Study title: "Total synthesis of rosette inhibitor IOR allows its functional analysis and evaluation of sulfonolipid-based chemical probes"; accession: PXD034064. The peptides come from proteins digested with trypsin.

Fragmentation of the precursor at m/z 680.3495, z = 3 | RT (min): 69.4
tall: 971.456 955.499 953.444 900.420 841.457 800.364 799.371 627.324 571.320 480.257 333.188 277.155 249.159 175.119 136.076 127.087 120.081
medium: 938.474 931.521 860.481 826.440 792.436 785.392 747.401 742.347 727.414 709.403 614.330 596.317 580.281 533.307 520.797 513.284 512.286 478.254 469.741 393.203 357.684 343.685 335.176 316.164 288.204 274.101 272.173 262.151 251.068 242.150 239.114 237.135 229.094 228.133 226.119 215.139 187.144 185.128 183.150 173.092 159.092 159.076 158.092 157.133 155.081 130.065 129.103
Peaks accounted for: 175.119 is y_1+ +R; 262.151 is y_2+ +S; 333.188 is y_3+ +A; 480.257 is y_4+ +F; 627.324 is y_5+ +F; 742.347 is y_6+ +D; 799.371 is y_7+ +G; 900.420 is y_8+ +T; 971.456 is y_9+ +A; 277.155 is b_2+ +YL; 513.284 is b_4+ +VH; 614.330 is b_5+ +T; 727.414 is b_6+ +I; 841.457 is b_7+ +N; 955.499 is b_8+ +N; 478.254 is b_8++; 158.092 is y_1-NH3+; 316.164 is y_3-NH3+; 953.444 is y_9-H2O+; 596.317 is b_5-H2O+; 709.403 is b_6-H2O+; 469.741 is b_8-NH3++; 249.159 is a_2+; 155.081 is int. AT-H2O; 157.133 is int. LA-CO; 159.076 is int. TG; 173.092 is int. AT; 185.128 is int. LA; 187.144 is int. TI-CO; 215.139 is int. TI; 228.133 is int. IN; 229.094 is int. NN; 237.135 is int. VH; 239.114 is int. HT; 274.101 is int. TGD; 120.081 is imm(F); 136.076 is imm(Y)
Rank 1: YLVHTINNLATGDFFASR, probability 99%
Mods: none
Precursor mass error: -0.3 ppm
Intensity explained: 76%
Bonds covered: 15 of 17
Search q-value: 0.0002
Taxon: Salpingoeca rosetta
Stretches of unproven order: Y1-L2, V3-H4